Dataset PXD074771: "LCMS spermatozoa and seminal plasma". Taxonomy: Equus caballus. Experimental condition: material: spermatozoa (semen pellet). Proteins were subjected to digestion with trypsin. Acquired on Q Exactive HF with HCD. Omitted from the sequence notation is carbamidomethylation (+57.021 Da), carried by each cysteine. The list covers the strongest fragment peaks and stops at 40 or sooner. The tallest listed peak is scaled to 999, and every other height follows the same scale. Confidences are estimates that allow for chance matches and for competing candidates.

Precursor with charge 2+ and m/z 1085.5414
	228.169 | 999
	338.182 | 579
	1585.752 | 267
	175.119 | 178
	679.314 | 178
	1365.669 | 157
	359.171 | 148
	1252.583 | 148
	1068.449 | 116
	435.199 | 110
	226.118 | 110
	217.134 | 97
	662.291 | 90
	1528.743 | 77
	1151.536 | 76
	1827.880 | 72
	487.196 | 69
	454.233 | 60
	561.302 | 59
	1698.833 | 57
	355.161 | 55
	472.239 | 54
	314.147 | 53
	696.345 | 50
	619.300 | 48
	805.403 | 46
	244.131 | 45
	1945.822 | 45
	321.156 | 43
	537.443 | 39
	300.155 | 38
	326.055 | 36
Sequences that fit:
1. ATAVELGYLTAEQFDEWVK (99%)
Modifications: none
Theoretical neutral mass: 2169.0630 Da
Precursor mass error: +2.4 ppm
Matched intensity: 54%
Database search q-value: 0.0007
Neutral mass: 2169.068 Da
Ions assigned: 226.118 = b(3)-H2O, 228.169 = y(2)-H2O, 244.131 = b(3), 300.155 = AVE internal, 454.233 = b(5)-H2O, 472.239 = b(5), 561.302 = y(4), 805.403 = b(8), 1151.536 = y(9), 1252.583 = y(10), 1365.669 = y(11), 1528.743 = y(12), 1585.752 = y(13), 1698.833 = y(14), 1827.880 = y(15)